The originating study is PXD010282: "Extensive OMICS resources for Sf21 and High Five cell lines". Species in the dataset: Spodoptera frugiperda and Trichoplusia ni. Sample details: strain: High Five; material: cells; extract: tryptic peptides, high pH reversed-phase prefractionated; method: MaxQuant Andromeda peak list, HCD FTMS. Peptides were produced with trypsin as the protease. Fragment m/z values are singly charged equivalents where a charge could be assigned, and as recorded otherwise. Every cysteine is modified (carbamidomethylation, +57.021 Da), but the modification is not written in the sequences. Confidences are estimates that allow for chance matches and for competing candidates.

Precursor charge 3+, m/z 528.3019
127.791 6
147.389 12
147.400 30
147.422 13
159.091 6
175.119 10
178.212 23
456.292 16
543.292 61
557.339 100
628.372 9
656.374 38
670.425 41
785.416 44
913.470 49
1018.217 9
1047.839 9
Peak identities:
175.119,y1
456.292,y4
557.339,y5
670.425,y6
543.292,b5
656.374,b6
785.416,b7
913.470,b8
Best match: RSDALLEQLTAPLR 0.99
Elemental formula: C68H119N21O22
Mass error: +0.0 ppm
Matched intensity: 75%
Measured neutral mass: 1581.884 Da
Stretches of unproven order: R1-L5, A11-L13